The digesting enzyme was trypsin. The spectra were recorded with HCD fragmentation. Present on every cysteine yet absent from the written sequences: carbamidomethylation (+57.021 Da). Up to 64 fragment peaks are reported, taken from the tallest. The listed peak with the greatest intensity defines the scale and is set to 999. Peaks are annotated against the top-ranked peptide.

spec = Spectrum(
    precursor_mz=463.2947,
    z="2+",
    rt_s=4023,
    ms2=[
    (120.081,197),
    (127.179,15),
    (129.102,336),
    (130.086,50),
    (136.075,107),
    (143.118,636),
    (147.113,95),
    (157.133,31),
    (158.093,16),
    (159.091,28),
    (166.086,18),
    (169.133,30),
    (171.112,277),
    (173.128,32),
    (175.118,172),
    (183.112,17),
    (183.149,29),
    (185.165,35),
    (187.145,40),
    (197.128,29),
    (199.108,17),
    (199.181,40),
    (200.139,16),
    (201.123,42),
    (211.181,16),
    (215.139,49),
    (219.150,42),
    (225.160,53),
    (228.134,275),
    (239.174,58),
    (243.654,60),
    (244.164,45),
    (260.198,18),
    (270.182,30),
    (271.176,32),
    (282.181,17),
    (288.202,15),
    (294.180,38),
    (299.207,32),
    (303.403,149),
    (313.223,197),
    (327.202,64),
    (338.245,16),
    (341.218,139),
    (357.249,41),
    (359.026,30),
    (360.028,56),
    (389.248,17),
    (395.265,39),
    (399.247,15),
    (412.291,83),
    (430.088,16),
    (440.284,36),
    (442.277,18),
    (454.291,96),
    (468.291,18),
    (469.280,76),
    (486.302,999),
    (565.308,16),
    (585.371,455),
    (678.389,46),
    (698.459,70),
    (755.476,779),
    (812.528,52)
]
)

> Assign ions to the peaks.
{"y1": 175.12, "y2": 288.20, "y3": 389.25, "y4": 486.30, "y4^2": 243.65, "y5": 585.37, "y6": 698.46, "y7": 755.48, "b2": 171.11, "b3": 228.13, "b4": 341.22, "b5": 440.28, "y1-NH3": 158.09, "y2-NH3": 271.18, "y4-H2O": 468.29, "y4-NH3": 469.28, "a2": 143.12, "a3": 200.14, "a4": 313.22, "a5": 412.29, "parent-H2O^2": 454.29, "int VP-CO": 169.13, "int TL-CO": 187.15, "int VP": 197.13, "int PT": 199.11, "int TL": 215.14, "int GLV": 270.18}

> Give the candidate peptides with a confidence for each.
{"GLGLVPTLR": 0.99}

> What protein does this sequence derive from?
Protein NDRG1 (NDRG1, A0A2B4RJG7), residues 304 to 312.